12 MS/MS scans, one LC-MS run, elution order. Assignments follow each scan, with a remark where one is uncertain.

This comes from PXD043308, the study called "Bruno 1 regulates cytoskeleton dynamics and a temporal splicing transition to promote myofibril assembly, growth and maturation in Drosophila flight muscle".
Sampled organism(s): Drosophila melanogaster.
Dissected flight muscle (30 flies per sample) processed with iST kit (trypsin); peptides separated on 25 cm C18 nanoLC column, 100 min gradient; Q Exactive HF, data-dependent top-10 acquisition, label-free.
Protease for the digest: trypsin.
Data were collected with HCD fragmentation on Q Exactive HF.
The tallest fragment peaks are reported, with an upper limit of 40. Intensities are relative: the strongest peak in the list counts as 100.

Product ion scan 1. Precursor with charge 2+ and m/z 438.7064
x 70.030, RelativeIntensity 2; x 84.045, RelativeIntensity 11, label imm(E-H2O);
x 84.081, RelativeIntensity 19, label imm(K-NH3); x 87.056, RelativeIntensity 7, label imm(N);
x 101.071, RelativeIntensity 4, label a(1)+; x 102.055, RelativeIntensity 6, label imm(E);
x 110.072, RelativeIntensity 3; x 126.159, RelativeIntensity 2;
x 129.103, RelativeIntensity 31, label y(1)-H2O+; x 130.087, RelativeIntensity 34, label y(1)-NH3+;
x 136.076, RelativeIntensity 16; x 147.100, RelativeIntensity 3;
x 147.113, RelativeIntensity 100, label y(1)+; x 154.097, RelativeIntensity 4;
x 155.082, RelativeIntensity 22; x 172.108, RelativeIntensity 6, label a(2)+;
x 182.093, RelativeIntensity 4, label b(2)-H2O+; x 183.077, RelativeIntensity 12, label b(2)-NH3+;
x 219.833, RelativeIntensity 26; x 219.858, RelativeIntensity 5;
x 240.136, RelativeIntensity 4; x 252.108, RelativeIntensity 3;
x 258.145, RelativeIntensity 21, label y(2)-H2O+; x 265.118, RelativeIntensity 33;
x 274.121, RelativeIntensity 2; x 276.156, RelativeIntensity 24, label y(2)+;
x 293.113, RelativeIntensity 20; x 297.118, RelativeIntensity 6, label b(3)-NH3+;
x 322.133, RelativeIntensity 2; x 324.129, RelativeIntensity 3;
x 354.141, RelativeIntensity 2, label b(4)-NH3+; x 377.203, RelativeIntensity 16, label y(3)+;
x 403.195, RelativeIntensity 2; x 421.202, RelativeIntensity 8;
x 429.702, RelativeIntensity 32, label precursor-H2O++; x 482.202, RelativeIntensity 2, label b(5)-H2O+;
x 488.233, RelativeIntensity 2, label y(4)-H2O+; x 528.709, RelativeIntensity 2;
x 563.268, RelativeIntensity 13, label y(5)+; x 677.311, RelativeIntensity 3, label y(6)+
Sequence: QANGETEK
Assignment confidence: highly likely
Lower-ranked matches: none in contention
Calculated mass: 875.3985 Da
Taxon: Drosophila melanogaster
Order not fixed by the main ion series: Q1-A2, G4-E5

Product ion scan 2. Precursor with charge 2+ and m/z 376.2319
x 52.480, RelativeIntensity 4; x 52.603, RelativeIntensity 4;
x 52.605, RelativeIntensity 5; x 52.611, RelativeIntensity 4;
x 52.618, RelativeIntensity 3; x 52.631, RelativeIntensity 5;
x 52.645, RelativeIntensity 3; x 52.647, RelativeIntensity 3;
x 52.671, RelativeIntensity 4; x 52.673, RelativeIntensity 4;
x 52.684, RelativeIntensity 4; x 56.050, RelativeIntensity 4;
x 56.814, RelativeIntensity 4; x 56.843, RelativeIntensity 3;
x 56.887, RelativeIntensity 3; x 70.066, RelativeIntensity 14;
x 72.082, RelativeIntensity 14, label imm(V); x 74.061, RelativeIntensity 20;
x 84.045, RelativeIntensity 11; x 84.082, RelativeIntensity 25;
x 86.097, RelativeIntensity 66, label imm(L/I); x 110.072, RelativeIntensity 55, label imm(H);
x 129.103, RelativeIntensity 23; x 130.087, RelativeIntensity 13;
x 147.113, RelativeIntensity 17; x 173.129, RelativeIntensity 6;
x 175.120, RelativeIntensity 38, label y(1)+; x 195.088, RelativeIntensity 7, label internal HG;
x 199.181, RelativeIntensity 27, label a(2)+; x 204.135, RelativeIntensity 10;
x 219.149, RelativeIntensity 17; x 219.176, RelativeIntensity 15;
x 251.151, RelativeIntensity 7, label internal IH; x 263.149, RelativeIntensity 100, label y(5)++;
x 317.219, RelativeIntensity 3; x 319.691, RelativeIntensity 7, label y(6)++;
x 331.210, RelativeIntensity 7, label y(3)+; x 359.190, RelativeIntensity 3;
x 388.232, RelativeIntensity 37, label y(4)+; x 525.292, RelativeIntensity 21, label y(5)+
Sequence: LIHGGVR
Assignment confidence: highly likely
Lower-ranked matches: none in contention
Calculated mass: 750.4501 Da
Taxon: Drosophila melanogaster
Order not fixed by the main ion series: G5-V6

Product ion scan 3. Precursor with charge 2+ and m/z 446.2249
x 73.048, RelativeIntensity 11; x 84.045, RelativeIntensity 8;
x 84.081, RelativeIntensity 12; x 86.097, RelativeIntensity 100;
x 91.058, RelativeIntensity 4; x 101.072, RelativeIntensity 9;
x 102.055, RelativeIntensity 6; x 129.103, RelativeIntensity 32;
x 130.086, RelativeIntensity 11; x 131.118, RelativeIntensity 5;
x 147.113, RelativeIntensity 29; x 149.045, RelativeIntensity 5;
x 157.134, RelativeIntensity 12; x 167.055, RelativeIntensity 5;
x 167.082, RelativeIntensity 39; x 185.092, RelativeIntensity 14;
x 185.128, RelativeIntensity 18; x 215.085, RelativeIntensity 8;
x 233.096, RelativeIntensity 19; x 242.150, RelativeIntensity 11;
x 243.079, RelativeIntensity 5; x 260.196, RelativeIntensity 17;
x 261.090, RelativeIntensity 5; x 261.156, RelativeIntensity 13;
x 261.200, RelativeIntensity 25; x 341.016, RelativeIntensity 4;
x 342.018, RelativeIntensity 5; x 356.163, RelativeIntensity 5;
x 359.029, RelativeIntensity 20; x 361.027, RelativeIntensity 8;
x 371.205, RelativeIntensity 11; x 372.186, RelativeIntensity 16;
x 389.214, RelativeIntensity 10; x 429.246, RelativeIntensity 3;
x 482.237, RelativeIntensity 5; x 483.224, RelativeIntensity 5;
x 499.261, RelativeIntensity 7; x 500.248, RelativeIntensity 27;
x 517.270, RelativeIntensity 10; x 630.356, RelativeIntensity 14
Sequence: none found

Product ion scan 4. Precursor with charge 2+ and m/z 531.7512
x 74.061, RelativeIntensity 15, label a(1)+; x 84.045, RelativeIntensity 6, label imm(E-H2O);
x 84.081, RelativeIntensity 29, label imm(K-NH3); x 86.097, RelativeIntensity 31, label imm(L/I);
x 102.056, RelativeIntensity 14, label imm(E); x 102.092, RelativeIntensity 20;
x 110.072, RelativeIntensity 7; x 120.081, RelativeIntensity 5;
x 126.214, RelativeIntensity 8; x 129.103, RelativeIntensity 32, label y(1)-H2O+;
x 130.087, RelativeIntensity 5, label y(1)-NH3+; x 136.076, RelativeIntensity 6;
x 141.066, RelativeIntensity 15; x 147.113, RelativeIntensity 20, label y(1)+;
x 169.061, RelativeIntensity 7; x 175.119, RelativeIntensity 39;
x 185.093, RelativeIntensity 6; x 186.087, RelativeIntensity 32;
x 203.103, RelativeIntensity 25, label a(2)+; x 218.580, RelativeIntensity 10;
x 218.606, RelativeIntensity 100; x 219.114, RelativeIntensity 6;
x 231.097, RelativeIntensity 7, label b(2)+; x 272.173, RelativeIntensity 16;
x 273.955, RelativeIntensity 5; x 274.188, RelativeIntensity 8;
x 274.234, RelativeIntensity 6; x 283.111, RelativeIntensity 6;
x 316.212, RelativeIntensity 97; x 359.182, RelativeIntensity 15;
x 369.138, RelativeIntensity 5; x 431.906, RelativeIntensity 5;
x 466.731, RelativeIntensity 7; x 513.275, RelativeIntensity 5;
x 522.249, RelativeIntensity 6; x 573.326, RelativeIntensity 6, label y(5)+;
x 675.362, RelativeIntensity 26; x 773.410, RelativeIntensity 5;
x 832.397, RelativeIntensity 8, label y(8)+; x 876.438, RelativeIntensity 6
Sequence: TEDGSPLESK
Assignment confidence: about even
Lower-ranked matches: TEDGLDGEVK [less likely]

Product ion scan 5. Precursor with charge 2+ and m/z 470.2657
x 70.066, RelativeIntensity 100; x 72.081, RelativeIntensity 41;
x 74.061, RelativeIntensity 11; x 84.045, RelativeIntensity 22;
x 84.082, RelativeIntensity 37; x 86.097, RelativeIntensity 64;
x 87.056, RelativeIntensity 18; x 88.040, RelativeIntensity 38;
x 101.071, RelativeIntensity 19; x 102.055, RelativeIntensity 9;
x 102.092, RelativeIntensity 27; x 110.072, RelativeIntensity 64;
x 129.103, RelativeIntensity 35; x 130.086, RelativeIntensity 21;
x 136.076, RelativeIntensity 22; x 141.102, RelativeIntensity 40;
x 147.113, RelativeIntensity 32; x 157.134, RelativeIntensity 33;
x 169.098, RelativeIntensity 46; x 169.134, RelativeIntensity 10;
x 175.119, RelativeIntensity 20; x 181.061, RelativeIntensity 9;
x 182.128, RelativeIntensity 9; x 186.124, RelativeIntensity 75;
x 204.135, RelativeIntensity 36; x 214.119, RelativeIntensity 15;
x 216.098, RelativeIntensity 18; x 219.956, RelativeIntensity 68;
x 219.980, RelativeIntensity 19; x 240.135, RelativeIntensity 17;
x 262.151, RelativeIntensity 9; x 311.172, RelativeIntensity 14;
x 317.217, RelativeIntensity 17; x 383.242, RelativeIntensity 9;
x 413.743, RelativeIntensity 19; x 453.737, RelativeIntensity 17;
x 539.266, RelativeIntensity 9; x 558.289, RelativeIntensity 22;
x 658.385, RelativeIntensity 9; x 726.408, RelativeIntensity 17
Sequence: no confident match

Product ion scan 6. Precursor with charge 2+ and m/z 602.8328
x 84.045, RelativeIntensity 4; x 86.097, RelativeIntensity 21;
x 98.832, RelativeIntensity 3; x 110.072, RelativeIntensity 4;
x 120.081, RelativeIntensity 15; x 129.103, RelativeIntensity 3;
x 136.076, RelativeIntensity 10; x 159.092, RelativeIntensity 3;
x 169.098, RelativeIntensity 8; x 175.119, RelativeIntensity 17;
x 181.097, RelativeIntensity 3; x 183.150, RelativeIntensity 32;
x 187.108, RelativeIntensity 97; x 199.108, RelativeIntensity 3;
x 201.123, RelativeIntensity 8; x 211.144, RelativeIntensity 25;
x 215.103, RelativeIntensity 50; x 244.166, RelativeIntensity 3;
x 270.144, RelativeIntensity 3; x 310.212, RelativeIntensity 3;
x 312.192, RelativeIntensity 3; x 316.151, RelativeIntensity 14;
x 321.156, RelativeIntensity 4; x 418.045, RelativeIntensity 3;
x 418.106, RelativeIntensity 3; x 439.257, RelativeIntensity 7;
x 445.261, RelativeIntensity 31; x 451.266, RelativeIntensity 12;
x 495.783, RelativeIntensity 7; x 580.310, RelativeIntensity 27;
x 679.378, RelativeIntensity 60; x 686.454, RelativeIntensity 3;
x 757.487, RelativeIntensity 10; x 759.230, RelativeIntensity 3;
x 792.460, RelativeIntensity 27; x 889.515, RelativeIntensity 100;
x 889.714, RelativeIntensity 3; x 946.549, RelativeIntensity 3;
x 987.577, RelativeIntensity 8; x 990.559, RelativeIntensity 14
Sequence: no reliable match

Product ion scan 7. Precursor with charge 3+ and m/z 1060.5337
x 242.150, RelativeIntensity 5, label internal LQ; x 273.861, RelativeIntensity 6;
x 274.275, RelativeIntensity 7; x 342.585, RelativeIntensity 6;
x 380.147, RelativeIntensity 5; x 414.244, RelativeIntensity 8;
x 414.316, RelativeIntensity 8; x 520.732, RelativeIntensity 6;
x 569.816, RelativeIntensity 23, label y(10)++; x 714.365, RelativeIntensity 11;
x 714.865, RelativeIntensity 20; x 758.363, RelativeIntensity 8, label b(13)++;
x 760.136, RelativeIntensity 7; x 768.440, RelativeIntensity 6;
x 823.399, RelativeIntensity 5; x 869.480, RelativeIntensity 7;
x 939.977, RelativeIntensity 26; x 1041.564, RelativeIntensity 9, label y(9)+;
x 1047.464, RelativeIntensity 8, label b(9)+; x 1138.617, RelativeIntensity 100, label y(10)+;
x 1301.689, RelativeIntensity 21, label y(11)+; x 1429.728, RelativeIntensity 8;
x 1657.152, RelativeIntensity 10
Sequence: ANDHEGFYLLQNLLSYYPPAEIQTNLR
Assignment confidence: about even
Lower-ranked matches: none in contention

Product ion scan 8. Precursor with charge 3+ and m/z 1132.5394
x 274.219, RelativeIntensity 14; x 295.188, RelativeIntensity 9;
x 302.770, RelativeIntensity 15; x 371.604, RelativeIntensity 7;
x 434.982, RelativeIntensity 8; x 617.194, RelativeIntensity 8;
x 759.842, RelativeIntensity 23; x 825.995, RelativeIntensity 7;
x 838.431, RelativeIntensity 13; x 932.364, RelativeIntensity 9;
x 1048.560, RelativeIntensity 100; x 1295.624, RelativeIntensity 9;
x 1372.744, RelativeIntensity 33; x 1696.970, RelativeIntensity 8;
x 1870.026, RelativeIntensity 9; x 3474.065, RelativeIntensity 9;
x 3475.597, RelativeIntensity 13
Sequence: unidentified

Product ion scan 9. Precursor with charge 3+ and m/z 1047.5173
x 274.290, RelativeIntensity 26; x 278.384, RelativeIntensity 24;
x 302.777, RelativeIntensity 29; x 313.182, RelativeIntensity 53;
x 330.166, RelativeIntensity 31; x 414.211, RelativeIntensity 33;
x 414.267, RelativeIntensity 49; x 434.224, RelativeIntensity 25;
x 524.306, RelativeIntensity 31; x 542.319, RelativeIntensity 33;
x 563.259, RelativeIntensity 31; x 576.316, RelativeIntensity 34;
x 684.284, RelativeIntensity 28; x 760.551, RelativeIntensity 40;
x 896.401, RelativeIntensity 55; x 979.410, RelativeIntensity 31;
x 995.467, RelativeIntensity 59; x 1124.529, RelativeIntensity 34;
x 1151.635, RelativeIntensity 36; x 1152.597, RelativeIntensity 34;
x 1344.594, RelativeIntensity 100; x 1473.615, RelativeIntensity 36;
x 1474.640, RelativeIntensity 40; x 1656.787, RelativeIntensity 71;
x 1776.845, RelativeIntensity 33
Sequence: unassigned

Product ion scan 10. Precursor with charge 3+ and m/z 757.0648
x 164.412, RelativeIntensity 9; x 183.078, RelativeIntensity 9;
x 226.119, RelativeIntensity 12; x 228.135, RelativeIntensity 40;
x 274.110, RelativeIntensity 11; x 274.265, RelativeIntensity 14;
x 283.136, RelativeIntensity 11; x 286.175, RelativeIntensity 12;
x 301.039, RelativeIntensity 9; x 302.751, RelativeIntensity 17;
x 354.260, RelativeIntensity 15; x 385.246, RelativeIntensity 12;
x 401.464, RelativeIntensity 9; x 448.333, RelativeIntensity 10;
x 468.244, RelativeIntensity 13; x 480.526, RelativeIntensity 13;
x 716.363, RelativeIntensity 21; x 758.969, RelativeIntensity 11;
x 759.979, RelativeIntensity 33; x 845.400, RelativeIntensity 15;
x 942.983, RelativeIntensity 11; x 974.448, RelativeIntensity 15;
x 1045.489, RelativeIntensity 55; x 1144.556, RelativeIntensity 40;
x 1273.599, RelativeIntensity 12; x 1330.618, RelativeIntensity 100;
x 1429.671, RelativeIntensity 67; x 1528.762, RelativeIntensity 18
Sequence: unassigned

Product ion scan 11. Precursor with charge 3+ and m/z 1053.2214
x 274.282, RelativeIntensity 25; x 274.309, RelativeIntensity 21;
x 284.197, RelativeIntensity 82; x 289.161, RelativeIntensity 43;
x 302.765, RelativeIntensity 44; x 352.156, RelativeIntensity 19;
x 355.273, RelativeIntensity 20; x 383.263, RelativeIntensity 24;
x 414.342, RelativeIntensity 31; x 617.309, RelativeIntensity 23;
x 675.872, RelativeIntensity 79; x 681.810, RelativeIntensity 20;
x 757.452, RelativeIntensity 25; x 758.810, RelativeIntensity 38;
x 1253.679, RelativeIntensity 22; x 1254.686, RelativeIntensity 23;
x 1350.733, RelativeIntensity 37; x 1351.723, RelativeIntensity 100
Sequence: no confident match

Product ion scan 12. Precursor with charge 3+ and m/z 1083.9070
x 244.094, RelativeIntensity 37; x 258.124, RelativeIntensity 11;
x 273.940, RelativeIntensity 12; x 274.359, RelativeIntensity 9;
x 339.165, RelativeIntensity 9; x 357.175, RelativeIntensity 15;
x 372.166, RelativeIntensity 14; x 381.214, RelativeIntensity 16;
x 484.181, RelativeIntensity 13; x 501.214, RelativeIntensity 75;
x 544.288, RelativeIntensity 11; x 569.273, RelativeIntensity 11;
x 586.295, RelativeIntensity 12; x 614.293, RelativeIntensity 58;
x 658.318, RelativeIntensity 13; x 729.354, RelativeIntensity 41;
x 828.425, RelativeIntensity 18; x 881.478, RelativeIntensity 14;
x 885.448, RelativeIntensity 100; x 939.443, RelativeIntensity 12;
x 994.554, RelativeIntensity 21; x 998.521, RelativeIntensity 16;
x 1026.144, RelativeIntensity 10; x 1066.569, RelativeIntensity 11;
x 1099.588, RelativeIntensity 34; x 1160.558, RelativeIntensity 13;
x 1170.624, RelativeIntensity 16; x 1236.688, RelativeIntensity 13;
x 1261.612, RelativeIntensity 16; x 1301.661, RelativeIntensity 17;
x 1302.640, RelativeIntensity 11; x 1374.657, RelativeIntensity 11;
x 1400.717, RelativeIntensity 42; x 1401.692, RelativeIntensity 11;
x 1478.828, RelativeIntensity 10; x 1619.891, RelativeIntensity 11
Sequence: no confident match